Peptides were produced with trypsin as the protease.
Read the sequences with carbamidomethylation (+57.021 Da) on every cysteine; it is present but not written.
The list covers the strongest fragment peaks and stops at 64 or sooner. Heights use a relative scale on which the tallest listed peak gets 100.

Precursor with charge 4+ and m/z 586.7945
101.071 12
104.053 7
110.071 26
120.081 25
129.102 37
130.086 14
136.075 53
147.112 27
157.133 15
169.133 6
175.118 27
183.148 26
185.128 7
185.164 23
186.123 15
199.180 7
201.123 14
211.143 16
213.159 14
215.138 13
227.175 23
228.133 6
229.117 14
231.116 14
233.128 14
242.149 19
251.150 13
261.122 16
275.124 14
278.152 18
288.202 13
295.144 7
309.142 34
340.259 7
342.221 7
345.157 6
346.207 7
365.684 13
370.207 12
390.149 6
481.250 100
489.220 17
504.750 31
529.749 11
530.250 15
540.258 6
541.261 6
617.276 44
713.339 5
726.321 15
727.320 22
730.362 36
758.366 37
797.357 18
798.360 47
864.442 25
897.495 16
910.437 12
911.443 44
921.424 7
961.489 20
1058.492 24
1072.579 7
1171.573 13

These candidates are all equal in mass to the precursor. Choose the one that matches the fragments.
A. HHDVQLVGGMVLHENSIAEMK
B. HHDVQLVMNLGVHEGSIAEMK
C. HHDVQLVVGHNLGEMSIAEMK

A
Counting the matched b and y ions gives 15 for A, 11 for B and 11 for C.

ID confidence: near certain, 99%
Annotated peaks:
  147.11 y1
  278.15 y2
  921.42 y8
  1058.49 y9
  529.75 y9²⁺
  1171.57 y10
  758.37 y14²⁺
  864.44 y16²⁺
  275.12 b2
  390.15 b3
  489.22 b4
  617.28 b5
  309.14 b5²⁺
  730.36 b6
  365.68 b6²⁺
  129.10 y1-H2O
  130.09 y1-NH3
  713.34 b6-NH3
  345.16 int VGGM
  101.07 imm Q
  104.05 imm M
  110.07 imm H